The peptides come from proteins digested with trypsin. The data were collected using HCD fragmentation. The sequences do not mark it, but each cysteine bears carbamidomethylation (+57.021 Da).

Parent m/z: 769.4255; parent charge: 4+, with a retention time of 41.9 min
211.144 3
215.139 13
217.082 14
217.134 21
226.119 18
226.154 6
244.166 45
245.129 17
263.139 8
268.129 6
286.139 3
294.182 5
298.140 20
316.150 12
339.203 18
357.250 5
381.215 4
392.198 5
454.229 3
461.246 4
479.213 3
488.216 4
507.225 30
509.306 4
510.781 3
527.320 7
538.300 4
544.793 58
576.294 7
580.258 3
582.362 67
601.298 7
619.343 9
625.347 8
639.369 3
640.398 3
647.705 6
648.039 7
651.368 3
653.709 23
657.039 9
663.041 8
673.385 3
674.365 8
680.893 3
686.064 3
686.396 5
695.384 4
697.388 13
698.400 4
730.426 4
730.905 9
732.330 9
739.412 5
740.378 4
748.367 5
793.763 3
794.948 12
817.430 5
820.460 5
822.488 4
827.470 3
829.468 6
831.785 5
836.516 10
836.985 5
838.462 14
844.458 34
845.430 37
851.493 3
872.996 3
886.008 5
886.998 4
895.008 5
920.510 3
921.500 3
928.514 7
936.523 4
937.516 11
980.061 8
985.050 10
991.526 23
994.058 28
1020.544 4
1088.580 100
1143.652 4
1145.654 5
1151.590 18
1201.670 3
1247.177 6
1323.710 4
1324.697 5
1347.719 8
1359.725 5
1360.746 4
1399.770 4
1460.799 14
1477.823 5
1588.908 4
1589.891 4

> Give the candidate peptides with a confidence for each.
DTVYTKGRVMPVLKSPTIPFFDPQIPK 0.99

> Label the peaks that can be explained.
211.14 [internal-IP], 215.14 [internal-TI], 217.08 [b2], 217.13 [internal-PF-CO], 226.12 [internal-PQ], 226.15 [y2-H2O], 244.17 [y2], 245.13 [internal-PF], 263.14 [internal-VY], 268.13 [internal-SPT-H2O], 286.14 [internal-SPT], 298.14 [b3-H2O], 316.15 [b3], 339.20 [internal-PQI], 357.25 [y3], 392.20 [internal-PFF], 454.23 [internal-DPQI], 461.25 [b8++], 479.21 [b4], 488.22 [internal-FDPQ], 507.23 [internal-PFFD], 510.78 [b9++], 544.79 [y9++], 576.29 [b10++], 580.26 [b5], 582.36 [y5], 625.35 [b17+++], 663.04 [b18+++], 674.37 [b12++], 695.38 [b19+++], 697.39 [y6], 730.91 [b13++], 794.95 [b14++], 829.47 [b15-H2O++], 831.79 [b22+++], 838.46 [b15++], 844.46 [y7], 887.00 [b16++], 920.51 [y24+++], 928.51 [b17-H2O++], 937.52 [b17++], 985.05 [b18-H2O++], 991.53 [y8], 994.06 [b18++], 1020.54 [b9], 1088.58 [y9], 1151.59 [b10], 1201.67 [y10], 1247.18 [b22++], 1347.72 [b12], 1359.73 [b24++], 1399.77 [y12], 1460.80 [b13], 1588.91 [b14]

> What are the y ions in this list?
y2, y3, y5, y6, y7, y8, y9, y10, y12 and y24.

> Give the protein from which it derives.
Beta-casein (CSN2, P05814), residues 106 to 132.

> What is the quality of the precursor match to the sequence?
Calculated m/z: 769.4241; error: +1.8 ppm.